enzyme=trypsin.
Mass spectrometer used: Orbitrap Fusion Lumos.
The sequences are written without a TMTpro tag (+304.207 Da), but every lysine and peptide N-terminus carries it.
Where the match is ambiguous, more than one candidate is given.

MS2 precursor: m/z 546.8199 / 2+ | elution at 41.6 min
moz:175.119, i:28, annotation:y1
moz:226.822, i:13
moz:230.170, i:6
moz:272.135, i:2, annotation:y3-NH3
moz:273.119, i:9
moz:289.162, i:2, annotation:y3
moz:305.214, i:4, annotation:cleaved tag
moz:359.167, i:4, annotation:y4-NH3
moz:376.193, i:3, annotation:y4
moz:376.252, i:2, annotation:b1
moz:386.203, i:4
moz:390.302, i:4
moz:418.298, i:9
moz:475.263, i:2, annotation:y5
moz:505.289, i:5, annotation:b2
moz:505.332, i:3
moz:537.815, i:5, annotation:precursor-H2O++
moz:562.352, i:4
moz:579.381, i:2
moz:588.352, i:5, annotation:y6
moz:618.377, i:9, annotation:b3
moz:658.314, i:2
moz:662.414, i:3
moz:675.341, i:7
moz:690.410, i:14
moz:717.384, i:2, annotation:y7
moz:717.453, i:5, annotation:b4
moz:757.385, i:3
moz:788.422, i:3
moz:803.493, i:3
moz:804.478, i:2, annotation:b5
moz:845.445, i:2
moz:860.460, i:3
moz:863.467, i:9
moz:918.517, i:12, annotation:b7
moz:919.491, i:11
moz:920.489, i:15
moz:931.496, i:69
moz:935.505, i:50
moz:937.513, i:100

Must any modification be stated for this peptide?
Modifications to report: none.

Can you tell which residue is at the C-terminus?
That is arginine (R).

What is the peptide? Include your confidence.
AELVSGGR
Match confidence: 0.99

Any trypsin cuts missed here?
Zero missed sites.